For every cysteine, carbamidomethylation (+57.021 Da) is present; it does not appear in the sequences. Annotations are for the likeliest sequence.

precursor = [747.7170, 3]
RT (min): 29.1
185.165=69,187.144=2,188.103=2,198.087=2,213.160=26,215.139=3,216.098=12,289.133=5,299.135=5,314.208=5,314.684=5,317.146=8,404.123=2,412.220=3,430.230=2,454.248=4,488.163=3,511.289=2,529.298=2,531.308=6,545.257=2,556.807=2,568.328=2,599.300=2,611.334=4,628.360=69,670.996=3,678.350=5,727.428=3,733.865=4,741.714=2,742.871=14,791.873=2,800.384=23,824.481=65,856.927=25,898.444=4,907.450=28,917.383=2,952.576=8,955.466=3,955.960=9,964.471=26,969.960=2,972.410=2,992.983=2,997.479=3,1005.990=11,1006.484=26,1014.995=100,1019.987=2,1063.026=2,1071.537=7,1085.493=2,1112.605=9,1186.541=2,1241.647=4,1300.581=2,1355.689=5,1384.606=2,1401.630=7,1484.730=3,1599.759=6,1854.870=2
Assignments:
- 531.308: y4
- 628.360: y5 +P
- 314.684: y5++
- 727.428: y6 +V
- 824.481: y7 +P
- 952.576: y8 +K
- 1112.605: y9 +C
- 556.807: y9++
- 1241.647: y10 +E
- 1355.689: y11 +N
- 678.350: y11++
- 1484.730: y12 +E
- 742.871: y12++
- 1599.759: y13 +D
- 800.384: y13++
- 856.927: y14++ +L
- 907.450: y15++ +T
- 964.471: y16++ +N
- 1014.995: y17++ +T
- 1071.537: y18++ +I
- 213.160: b2 +VI
- 314.208: b3 +T
- 529.298: b5 +NT
- 969.960: b17++
- 611.334: y5-NH3
- 733.865: y12-H2O++
- 791.873: y13-NH3++
- 898.444: y15-H2O++
- 955.466: y16-H2O++
- 955.960: y16-NH3++
- 1005.990: y17-H2O++
- 1006.484: y17-NH3++
- 1063.026: y18-NH3++
- 511.289: b5-H2O
- 185.165: a2
- 741.714: prec-H2O+++
- 187.144: int. IT-CO
- 188.103: int. TN-CO
- 198.087: int. TN-H2O
- 215.139: int. IT
- 216.098: int. TN
- 289.133: int. CK
- 299.135: int. TNT-H2O
- 317.146: int. TNT
- 404.123: int. NEC
- 430.230: int. ITNT
- 454.248: int. PPMK
- 488.163: int. DENE
Candidates:
* VITNTLDENECKPVPPMKR | 99%
Precursor error: -0.1 ppm
Explained intensity: 94%
Bonds covered: 16 of 18
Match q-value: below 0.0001
Stretches of unproven order: P16-M17, K18-R19

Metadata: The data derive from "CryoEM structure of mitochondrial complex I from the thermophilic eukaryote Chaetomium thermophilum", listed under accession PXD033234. The sample is from Thermochaetoides thermophila. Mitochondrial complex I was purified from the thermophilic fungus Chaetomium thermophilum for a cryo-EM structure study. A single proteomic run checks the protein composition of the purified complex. Conditions of this sample: material: purified mitochondrial complex I. Digested with trypsin. Instrument used: Orbitrap Fusion Lumos. Fragmentation used: HCD.